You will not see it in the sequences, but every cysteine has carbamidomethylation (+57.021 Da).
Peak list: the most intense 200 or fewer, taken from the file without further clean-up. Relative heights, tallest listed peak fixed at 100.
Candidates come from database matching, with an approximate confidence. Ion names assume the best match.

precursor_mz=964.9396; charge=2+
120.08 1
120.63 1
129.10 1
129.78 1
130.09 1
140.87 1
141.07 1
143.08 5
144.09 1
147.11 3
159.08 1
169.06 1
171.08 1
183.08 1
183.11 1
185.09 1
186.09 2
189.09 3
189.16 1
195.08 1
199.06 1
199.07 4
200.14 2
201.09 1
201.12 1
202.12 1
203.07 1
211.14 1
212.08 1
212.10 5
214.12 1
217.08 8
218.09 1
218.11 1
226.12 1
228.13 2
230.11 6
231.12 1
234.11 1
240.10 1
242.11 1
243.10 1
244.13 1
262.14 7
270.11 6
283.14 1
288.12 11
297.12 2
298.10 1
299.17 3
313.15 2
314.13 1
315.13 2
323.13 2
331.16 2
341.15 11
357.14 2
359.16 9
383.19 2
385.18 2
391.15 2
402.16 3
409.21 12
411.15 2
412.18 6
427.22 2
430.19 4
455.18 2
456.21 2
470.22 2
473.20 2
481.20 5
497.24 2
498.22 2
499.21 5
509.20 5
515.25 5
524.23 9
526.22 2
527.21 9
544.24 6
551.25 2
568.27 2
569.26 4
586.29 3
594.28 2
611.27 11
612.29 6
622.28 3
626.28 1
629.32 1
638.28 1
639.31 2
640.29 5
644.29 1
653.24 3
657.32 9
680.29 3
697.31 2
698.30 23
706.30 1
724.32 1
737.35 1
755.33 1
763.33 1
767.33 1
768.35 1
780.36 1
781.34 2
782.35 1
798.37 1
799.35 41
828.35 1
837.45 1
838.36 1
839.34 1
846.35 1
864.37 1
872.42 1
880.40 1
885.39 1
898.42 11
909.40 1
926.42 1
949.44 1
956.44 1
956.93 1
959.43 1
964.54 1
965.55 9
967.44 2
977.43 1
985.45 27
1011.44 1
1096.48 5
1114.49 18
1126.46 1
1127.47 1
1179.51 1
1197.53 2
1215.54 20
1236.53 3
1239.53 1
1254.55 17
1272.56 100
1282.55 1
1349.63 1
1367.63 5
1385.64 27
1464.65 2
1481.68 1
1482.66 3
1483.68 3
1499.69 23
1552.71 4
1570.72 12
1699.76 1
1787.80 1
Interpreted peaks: [(120.08, "Imm-F"), (129.10, "y(1)-H2O"), (130.09, "y(1)-NH3"), (141.07, "AS-H2O internal"), (143.08, "b(2)"), (144.09, "b(2) iso1"), (147.11, "y(1)"), (159.08, "AS internal"), (171.08, "TS-H2O internal"), (183.08, "EA-H2O internal"), (183.11, "VT-H2O internal"), (186.09, "AN internal"), (189.09, "TS internal"), (199.07, "SE-H2O internal"), (200.14, "NL-CO internal"), (201.09, "EA internal"), (201.12, "VT internal"), (202.12, "a(3)"), (203.07, "SD internal"), (212.10, "b(3)-H2O"), (217.08, "SE internal"), (218.09, "SE internal iso1"), (228.13, "NL internal"), (230.11, "b(3)"), (231.12, "b(3) iso1"), (244.13, "y(2)-H2O"), (262.14, "y(2)"), (270.11, "ASE-H2O internal"), (288.12, "ASE internal"), (297.12, "EAN-H2O internal"), (299.17, "ANL internal"), (315.13, "EAN internal"), (331.16, "a(4)"), (341.15, "b(4)-H2O"), (359.16, "b(4)"), (391.15, "TSSD internal"), (402.16, "SEAN internal"), (409.21, "y(3)"), (412.18, "b(5)-H2O"), (430.19, "b(5)"), (524.23, "y(4)"), (526.22, "b(6)-H2O"), (527.21, "b(6)-NH3"), (544.24, "b(6)"), (611.27, "y(5)"), (629.32, "a(7)"), (639.31, "b(7)-H2O"), (640.29, "b(7)-NH3"), (657.32, "b(7)"), (680.29, "y(6)-H2O"), (697.31, "b(8)-NH3"), (698.30, "y(6)"), (781.34, "y(7)-H2O"), (799.35, "y(7)"), (880.40, "y(8)-H2O"), (885.39, "y(17)-NH3 2+"), (898.42, "y(8)"), (926.42, "b(10)-H2O"), (967.44, "y(9)-H2O"), (985.45, "y(9)"), (1096.48, "y(10)-H2O"), (1114.49, "y(10)"), (1197.53, "y(11)-H2O"), (1215.54, "y(11)"), (1254.55, "y(12)-H2O"), (1272.56, "y(12)"), (1367.63, "y(13)-H2O"), (1385.64, "y(13)"), (1481.68, "y(14)-H2O"), (1482.66, "y(14)-NH3"), (1499.69, "y(14)"), (1552.71, "y(15)-H2O"), (1570.72, "y(15)"), (1699.76, "y(16)")]
Suggested sequence: AASEANLGTESVTSSDFDK
Posterior probability: 99%
Modified residues: none
Chemical formula: C79H125N21O35
Calculated monoisotopic mass: 1927.8647 Da
Precursor mass error: -0.0 ppm
Intensity explained: 82%
Bond coverage: 17 of 18
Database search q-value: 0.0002
Source protein: TOM1-like protein 2 isoform X1 (LOC113501331, A0A7E5WC14)
Position in protein: 439-457
Species: Trichoplusia ni
Residues the ladder does not order: none

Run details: Species in the dataset: Spodoptera frugiperda and Trichoplusia ni. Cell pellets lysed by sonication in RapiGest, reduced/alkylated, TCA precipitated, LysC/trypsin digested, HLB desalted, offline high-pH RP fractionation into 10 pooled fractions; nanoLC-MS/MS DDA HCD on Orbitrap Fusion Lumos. The sample: strain: High Five; material: cells; extract: tryptic peptides, high pH reversed-phase prefractionated; method: MaxQuant Andromeda peak list, HCD FTMS. The sample was digested using trypsin. Note that fragments of known charge are reported as if singly charged.